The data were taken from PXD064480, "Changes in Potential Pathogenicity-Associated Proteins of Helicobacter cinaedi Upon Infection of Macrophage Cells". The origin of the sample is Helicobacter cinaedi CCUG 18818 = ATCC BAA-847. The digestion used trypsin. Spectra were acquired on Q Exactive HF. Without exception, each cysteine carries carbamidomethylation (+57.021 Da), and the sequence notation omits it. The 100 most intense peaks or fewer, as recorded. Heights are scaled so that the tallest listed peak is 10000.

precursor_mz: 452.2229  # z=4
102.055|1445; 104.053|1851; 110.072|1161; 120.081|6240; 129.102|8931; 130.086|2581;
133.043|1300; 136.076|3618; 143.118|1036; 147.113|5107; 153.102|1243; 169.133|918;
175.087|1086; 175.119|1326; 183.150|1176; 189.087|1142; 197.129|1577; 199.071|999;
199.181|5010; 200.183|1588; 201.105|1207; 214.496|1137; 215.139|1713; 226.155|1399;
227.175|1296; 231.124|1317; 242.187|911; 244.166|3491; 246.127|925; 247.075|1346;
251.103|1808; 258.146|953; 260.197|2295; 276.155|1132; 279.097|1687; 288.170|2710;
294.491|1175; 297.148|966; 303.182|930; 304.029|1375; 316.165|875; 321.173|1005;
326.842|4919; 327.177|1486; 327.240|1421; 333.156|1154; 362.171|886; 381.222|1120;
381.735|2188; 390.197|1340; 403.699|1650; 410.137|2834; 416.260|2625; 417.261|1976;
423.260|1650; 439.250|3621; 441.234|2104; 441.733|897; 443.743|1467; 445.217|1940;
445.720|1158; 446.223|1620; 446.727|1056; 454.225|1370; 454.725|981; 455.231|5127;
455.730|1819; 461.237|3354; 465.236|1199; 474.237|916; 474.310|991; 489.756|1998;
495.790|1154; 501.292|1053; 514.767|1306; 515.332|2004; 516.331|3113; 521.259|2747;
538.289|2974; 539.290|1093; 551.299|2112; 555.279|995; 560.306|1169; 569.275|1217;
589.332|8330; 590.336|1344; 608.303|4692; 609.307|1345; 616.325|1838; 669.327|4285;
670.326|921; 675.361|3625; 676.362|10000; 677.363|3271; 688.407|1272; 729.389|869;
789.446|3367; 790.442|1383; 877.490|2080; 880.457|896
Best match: DGHRKDTVPMMDYLK (confidence 90%)
Modifications: none
Calculated monoisotopic mass: 1804.8600 Da
Precursor error: +1.4 ppm
Share of listed intensity explained: 23%
Bonds covered: 6 of 14
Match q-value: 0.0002
Precursor neutral mass: 1804.862 Da
Peak assignments: 104.053 (immonium M); 110.072 (immonium H); 129.102 (y1-H2O); 130.086 (y1-NH3); 136.076 (immonium Y); 147.113 (y1); 242.187 (y2-H2O); 260.197 (y2); 423.260 (y3); 455.231 (b8²⁺); 455.730 (b8²⁺ iso1); 521.259 (y4-NH3); 538.289 (y4); 539.290 (y4 iso1); 569.275 (b10²⁺); 669.327 (y5); 670.326 (y5 iso1)